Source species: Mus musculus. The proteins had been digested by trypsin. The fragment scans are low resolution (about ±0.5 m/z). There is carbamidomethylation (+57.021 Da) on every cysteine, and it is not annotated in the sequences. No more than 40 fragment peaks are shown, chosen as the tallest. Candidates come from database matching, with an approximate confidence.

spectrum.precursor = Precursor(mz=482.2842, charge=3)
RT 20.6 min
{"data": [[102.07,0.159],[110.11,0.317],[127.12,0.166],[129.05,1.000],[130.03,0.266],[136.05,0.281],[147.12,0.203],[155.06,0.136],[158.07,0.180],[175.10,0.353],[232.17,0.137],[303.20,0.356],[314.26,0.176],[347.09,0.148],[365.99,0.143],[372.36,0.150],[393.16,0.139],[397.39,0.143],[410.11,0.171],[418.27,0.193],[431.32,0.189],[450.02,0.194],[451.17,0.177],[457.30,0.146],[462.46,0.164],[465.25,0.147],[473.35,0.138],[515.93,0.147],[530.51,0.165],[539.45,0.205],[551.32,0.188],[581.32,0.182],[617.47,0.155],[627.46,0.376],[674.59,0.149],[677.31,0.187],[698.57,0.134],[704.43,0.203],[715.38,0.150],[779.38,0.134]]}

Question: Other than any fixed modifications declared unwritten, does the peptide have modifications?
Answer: No modifications to list.

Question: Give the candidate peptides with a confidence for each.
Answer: AKPAPGPGAAPVAGKR
Certainty: 99%

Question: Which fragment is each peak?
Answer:
  158.07 y1-NH3
  175.10 y1
  303.20 y2
  314.26 y6 2+
  410.11 b10 2+
  431.32 y4
  462.46 y10 2+
  465.25 b5
  530.51 y5
  539.45 y12 2+
  627.46 y6
  698.57 y7

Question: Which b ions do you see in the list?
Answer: b5 and b10.

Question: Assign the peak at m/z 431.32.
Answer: The peak at m/z 431.32 is the ion y4, which here means the last 4 residues (AGKR), charge 1+.

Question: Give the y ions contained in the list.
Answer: y1, y2, y4, y5, y6, y7, y10 and y12.